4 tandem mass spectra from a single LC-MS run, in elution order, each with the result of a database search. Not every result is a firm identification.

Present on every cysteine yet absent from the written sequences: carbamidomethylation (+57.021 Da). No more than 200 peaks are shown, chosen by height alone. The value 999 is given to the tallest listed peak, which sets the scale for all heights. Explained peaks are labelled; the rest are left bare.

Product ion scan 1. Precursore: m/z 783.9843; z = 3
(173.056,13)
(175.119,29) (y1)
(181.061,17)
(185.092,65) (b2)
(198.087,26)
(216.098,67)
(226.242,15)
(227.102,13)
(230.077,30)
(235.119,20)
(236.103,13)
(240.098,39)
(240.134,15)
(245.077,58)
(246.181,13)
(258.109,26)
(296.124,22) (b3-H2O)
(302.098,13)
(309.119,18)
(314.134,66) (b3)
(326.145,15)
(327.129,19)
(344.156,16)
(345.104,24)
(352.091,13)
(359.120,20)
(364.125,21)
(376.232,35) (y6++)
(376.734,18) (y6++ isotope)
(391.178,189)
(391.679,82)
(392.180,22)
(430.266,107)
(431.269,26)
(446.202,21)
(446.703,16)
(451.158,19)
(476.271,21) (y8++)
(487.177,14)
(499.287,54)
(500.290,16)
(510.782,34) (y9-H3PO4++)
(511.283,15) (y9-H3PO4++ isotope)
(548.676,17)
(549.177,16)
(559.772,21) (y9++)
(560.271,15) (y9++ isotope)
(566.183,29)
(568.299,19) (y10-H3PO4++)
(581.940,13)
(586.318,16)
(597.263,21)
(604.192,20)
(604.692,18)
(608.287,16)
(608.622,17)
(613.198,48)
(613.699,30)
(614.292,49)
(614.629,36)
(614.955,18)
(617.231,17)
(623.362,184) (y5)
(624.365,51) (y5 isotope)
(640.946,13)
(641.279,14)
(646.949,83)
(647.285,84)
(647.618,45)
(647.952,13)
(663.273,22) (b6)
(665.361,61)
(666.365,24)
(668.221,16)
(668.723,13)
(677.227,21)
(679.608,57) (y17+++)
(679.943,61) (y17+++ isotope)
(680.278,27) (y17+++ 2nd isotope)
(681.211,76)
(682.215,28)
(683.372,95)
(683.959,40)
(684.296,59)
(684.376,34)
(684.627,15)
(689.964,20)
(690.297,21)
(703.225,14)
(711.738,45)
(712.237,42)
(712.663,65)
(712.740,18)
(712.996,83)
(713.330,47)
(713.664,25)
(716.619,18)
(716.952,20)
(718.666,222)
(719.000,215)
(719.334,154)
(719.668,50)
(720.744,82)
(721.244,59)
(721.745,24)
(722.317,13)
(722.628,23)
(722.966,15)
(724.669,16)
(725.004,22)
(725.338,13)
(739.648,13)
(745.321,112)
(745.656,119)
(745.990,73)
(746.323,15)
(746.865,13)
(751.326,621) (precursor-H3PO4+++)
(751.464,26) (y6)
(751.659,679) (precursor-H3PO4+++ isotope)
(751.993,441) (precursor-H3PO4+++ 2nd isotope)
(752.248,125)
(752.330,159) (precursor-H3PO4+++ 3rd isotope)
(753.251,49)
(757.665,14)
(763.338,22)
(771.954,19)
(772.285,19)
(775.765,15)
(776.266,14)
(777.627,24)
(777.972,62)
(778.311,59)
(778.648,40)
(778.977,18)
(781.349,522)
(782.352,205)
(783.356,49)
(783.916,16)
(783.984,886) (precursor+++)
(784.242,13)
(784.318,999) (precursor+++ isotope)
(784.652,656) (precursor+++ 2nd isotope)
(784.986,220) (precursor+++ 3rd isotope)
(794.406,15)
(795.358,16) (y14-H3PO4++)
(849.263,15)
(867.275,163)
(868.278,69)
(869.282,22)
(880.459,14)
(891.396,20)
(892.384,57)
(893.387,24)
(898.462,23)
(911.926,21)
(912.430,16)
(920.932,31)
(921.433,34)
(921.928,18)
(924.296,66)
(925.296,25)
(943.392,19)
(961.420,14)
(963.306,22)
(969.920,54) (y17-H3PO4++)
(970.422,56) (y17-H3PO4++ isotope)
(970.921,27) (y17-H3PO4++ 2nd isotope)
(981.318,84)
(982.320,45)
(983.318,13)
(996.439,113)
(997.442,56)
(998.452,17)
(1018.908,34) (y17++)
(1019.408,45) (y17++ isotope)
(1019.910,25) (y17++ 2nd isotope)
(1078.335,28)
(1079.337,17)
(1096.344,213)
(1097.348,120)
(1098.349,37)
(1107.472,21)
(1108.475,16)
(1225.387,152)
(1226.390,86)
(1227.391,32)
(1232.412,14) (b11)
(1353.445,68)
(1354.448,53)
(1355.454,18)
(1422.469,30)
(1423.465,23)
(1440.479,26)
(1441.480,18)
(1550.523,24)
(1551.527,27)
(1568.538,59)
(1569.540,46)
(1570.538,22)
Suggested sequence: SPEPHDS(+79.97)SEADS(+79.97)AEKPTHIR
Probability correct: 0.50
Other candidates: SPEPHDSS(+79.97)EADS(+79.97)AEKPTHIR, 0.40
The fragments leave the site open.

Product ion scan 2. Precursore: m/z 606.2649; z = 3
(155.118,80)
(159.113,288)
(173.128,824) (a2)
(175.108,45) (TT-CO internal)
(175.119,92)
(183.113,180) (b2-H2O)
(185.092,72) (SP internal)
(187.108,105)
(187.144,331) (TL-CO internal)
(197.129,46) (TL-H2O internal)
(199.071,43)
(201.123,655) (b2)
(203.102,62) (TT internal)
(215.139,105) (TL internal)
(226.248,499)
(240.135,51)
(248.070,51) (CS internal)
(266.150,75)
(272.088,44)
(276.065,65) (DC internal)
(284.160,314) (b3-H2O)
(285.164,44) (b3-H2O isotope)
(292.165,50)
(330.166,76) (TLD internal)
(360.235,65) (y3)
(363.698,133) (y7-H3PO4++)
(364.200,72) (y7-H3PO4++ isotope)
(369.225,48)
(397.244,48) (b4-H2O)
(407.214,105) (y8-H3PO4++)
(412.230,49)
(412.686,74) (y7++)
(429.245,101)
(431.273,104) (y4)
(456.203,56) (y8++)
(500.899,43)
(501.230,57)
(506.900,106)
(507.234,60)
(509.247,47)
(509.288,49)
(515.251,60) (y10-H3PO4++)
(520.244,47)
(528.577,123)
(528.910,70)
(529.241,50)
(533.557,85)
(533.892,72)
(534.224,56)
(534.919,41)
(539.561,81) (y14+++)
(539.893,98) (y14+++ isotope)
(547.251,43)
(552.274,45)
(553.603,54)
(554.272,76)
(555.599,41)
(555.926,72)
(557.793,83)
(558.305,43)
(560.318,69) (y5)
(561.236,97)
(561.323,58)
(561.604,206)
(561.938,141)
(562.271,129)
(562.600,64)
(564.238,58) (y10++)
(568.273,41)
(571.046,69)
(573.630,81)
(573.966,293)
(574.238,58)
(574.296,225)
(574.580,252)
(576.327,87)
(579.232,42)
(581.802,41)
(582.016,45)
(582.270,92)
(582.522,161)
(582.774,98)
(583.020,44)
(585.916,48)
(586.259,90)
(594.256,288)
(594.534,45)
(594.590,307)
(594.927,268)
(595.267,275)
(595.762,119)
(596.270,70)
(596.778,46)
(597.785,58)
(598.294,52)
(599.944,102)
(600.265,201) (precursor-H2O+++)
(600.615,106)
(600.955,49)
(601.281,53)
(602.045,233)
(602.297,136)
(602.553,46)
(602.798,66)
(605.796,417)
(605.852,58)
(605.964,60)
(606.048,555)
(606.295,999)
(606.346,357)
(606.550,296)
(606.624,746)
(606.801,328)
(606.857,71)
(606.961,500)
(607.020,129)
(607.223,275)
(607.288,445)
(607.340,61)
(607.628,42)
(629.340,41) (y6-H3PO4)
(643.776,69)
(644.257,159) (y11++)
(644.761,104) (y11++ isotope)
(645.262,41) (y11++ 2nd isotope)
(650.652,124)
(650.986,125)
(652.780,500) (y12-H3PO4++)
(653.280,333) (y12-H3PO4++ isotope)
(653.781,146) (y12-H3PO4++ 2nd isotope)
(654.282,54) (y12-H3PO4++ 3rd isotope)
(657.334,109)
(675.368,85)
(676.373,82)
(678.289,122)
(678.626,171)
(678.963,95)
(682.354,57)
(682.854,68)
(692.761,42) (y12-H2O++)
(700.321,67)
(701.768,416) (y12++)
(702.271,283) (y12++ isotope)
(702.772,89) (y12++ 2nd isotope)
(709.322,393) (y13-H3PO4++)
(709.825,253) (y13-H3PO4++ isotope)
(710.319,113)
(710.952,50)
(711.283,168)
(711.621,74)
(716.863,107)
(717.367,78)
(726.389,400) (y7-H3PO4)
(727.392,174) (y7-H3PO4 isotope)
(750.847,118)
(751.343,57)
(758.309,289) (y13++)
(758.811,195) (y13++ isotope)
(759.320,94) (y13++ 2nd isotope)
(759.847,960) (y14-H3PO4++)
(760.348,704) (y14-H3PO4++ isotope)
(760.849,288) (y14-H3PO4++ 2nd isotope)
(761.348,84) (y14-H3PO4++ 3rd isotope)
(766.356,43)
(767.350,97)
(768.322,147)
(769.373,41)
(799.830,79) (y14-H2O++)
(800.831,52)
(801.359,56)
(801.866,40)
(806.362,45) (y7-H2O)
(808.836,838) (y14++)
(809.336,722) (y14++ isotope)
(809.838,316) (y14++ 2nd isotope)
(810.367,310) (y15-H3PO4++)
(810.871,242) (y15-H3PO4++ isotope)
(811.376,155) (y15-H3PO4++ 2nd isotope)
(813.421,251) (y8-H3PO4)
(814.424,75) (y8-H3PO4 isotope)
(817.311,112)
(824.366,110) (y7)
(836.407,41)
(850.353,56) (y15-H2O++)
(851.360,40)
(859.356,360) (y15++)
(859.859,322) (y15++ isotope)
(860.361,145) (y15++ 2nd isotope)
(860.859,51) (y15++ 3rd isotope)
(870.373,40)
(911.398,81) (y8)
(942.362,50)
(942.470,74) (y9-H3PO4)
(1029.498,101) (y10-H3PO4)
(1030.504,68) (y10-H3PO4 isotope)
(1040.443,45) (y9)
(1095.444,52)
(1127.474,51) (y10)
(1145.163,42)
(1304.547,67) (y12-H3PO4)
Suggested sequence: VTTLDCSESPS(+79.97)EAGRK
Probability correct: 0.99
Other candidates: none in contention
Formula: C69H118N21O32PS
Theoretical neutral mass: 1815.7710 Da
Bond coverage: 12 of 15
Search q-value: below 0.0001

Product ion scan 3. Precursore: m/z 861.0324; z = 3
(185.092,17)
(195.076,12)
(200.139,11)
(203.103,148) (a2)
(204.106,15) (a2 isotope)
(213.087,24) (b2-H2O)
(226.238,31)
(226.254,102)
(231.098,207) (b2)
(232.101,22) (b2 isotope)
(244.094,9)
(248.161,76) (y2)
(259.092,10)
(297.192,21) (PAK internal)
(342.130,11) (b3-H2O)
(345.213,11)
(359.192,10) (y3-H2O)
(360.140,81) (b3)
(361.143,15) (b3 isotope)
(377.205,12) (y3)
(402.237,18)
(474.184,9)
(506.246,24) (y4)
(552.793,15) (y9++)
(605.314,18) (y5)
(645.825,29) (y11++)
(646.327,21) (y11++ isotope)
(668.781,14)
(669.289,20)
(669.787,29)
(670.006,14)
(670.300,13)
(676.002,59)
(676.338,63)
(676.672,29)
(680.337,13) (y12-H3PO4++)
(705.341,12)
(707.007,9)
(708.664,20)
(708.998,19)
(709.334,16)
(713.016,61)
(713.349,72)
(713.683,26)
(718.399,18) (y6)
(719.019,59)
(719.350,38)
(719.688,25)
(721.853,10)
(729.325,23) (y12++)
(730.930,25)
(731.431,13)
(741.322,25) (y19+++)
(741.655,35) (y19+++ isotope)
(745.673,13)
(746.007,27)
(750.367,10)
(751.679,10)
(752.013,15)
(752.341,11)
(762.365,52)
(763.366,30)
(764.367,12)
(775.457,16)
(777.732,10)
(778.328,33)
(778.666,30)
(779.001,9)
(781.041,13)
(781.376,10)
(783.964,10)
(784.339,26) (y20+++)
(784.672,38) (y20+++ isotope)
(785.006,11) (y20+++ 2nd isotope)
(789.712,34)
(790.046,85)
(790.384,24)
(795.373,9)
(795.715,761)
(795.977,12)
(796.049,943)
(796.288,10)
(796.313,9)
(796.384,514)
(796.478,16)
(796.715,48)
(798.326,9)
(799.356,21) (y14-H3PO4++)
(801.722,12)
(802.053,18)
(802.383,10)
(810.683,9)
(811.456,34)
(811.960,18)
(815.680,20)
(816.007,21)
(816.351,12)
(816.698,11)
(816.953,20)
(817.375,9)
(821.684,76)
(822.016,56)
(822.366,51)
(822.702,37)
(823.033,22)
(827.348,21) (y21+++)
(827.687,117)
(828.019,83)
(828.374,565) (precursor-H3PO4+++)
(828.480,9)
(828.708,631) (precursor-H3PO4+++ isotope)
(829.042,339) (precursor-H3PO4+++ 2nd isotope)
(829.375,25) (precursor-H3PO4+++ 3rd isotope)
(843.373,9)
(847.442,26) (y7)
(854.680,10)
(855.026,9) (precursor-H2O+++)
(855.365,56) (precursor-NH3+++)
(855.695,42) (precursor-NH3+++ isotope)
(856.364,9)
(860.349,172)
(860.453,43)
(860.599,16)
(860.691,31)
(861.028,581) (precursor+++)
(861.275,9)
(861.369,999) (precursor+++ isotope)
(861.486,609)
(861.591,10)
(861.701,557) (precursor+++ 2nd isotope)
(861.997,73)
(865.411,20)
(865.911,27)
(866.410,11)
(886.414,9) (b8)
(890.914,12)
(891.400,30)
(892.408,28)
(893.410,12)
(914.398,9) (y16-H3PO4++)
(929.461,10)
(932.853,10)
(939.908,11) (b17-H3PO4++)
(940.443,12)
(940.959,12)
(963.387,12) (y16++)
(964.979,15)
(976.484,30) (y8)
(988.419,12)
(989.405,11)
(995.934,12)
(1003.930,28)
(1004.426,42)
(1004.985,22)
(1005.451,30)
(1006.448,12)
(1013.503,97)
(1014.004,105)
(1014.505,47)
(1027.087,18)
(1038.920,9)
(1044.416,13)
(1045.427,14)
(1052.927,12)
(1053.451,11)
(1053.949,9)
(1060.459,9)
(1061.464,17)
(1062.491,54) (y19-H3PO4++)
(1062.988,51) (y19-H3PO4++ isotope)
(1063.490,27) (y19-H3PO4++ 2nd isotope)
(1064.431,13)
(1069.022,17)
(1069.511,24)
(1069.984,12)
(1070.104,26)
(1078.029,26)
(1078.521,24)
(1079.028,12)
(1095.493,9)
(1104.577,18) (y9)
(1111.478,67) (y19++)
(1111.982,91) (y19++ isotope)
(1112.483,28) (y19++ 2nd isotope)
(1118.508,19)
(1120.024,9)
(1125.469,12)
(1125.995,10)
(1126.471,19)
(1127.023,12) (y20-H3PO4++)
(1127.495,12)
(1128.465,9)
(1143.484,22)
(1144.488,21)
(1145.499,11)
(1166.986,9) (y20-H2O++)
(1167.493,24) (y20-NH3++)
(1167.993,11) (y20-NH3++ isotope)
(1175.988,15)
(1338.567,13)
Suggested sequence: TEEPAKTEGT(+79.97)S(+79.97)GEKEEIVEETK
Probability correct: 0.80
Other candidates: TEEPAKT(+79.97)EGTS(+79.97)GEKEEIVEETK, 0.15
The fragments leave the site open.

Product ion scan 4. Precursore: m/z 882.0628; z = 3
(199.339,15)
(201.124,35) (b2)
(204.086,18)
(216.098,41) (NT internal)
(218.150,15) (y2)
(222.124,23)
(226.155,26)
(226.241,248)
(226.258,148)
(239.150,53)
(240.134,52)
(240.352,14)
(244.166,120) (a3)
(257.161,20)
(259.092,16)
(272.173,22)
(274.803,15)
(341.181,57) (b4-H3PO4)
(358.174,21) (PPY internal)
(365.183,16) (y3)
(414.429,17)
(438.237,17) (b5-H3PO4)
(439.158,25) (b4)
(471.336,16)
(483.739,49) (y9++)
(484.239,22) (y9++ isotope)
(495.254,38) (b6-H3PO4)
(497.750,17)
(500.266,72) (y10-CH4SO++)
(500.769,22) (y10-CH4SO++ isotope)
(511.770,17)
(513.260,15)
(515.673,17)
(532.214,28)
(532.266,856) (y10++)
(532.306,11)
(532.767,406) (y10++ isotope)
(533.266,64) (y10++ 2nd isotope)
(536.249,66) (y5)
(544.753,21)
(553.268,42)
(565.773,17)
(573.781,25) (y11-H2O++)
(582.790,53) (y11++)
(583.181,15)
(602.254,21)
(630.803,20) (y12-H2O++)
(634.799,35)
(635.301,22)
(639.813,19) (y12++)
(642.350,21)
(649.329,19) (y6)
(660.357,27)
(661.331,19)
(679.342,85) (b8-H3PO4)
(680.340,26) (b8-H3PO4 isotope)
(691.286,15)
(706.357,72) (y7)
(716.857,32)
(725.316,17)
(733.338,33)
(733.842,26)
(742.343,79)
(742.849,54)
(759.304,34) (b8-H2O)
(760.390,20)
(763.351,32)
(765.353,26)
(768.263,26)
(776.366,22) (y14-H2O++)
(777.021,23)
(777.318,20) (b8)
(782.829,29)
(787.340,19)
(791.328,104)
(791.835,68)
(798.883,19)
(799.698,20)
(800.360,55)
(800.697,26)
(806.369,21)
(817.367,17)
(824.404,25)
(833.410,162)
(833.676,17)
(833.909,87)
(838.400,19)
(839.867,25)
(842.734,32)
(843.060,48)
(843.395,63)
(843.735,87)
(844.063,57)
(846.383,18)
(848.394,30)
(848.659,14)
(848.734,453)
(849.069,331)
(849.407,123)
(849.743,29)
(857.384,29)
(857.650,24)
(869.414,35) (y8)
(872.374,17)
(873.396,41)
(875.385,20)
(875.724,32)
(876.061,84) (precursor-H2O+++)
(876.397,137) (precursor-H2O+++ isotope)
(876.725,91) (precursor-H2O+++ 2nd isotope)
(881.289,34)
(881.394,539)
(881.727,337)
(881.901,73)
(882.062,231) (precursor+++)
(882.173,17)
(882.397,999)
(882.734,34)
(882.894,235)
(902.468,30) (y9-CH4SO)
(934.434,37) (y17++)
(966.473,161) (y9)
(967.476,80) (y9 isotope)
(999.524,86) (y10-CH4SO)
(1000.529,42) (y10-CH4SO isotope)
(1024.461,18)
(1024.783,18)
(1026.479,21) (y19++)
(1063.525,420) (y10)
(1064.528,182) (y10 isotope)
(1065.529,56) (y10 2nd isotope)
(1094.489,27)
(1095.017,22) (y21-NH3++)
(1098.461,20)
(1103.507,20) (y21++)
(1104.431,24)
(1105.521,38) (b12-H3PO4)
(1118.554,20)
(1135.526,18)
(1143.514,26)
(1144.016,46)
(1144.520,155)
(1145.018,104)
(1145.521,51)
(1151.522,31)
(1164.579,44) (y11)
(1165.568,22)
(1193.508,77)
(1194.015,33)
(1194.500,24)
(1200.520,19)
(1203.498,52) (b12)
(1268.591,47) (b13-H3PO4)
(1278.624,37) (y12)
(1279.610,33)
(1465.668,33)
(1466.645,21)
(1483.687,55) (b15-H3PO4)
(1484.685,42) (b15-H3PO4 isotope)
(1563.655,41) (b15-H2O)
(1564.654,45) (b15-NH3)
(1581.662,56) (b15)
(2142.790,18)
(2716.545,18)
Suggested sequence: LSAS(+79.97)PGPSPSNQYNTPPYGIGNM(+15.99)AK
Probability correct: 0.95
Other candidates: none in contention
Formula: C111H171N30O41PS
Theoretical neutral mass: 2643.1676 Da
Bond coverage: 15 of 24
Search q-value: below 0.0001

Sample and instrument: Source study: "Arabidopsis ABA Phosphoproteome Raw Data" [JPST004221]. Biological source: Arabidopsis thaliana. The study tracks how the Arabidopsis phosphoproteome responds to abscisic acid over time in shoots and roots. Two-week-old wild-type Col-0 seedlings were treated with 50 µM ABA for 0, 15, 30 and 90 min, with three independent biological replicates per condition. Experimental condition: strain: Col-0; genotype: wild type; material: root; treatment: abscisic acid (ABA); dose: 50 µM; time: 0 min; extract: phosphopeptide enrichment (HAMMOC). The digest was prepared with trypsin. MS2 spectra: HCD, acquired on Q Exactive.